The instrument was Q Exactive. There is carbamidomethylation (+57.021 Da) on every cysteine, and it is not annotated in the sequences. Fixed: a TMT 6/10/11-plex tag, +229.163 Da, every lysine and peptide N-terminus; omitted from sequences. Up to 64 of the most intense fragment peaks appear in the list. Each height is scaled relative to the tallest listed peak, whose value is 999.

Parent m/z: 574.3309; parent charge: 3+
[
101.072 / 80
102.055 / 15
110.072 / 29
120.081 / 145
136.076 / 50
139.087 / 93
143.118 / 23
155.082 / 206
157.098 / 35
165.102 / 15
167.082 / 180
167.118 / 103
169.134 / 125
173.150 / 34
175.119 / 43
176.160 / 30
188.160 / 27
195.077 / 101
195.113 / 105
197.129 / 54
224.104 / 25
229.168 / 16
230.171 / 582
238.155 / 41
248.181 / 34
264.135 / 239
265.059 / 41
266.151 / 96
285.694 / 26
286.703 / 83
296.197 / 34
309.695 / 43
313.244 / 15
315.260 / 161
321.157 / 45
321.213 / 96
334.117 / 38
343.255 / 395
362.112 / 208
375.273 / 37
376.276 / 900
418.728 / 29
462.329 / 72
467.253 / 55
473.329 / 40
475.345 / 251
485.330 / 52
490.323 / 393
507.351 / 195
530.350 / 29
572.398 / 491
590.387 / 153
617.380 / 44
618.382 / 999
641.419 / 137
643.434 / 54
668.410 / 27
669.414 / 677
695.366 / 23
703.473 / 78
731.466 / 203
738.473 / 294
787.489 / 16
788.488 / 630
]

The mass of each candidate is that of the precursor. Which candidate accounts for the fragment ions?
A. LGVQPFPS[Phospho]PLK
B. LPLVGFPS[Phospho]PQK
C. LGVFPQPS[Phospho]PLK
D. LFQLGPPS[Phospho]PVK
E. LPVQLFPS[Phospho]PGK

The answer is D. Series b and y, matched ions: 2 for A, 2 for B, 2 for C, 11 for D and 3 for E.

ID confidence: 99%
Identified fragments:
mz,ion
101.072,Imm-Q
120.081,Imm-F
155.082,int(GP)
167.118,int(PP-CO)
169.134,int(PV-CO)
195.113,int(PP)
197.129,int(PV)
230.171,tag ion
265.059,int(PS[Phospho])
286.703,y3++
315.260,a1
321.213,y4-H3PO4++
343.255,b1
362.112,int(PPS[Phospho])
376.276,y1
418.728,y5++
462.329,a2
467.253,y6++
475.345,y2
490.323,b2
572.398,y3
590.387,a3
618.382,b3
641.419,y4-H3PO4
703.473,a4
731.466,b4
738.473,y5-H3PO4
788.488,b5